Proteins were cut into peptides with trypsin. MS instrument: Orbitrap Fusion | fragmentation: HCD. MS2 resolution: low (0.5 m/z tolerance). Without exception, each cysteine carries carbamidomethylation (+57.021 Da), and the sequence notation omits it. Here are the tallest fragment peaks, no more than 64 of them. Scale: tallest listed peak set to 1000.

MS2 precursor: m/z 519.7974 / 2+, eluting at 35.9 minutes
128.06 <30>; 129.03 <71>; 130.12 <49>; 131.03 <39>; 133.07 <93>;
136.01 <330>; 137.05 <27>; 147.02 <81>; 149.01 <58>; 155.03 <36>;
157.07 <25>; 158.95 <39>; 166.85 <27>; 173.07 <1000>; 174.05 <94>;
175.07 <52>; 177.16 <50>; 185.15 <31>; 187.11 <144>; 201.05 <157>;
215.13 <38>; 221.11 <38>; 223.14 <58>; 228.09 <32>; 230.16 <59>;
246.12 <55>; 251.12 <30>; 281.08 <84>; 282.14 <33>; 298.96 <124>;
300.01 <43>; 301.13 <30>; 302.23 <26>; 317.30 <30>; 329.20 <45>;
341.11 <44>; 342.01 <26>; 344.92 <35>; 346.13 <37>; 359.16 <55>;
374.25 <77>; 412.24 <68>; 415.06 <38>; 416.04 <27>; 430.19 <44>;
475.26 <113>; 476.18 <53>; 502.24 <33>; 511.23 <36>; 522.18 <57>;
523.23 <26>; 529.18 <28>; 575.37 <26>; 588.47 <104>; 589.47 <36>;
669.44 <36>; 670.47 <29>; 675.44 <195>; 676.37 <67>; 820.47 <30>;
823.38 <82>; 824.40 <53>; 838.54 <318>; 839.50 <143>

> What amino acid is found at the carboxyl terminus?
Lysine, K.

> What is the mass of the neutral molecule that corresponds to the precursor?
1037.580 Da = 2 × (m/z − 1.00728).

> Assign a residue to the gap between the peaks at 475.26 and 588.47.
Observed difference: 113.21. Matching residue: leucine or isoleucine (L/I). Residue mass: 113.08.

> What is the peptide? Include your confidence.
SIYSLTGAVK 99%

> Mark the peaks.
| m/z | ion |
|---|---|
| 147.02 | y1 +K |
| 246.12 | y2 +V |
| 317.30 | y3 +A |
| 374.25 | y4 +G |
| 475.26 | y5 +T |
| 588.47 | y6 +L |
| 675.44 | y7 +S |
| 838.54 | y8 +Y |
| 201.05 | b2 +SI |
| 820.47 | y8-H2O |
| 346.13 | b3-H2O |
| 173.07 | a2 |
| 136.01 | imm. Y |
| 589.47 | y6 isotope |
| 676.37 | y7 isotope |
| 839.50 | y8 isotope |